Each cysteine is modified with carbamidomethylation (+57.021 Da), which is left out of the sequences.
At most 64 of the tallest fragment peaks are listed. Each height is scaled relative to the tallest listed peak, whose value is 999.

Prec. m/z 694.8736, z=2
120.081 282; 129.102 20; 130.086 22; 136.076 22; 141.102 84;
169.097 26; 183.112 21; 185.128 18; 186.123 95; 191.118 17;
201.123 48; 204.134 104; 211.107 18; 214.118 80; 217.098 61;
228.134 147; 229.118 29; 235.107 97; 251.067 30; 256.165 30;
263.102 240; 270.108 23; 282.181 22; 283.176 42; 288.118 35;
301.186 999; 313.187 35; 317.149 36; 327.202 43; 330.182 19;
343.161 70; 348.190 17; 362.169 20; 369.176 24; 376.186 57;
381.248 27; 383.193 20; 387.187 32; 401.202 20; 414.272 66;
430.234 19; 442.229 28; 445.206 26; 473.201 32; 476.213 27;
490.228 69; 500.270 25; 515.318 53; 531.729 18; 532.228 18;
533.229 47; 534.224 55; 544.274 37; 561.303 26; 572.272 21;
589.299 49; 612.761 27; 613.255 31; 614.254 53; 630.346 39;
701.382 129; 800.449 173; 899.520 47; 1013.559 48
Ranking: unidentified
Precursor neutral mass: 1387.733 Da

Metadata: The sample comes from Chlorella vulgaris. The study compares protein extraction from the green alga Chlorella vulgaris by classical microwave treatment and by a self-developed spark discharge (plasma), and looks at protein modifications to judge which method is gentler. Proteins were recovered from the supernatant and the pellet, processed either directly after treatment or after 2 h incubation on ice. Conditions of this sample: material: whole cells; treatment: spark discharge; extract: pellet; time: directly processed. Proteins were cut into peptides with trypsin. Note that the data were acquired on Q Exactive with HCD fragmentation.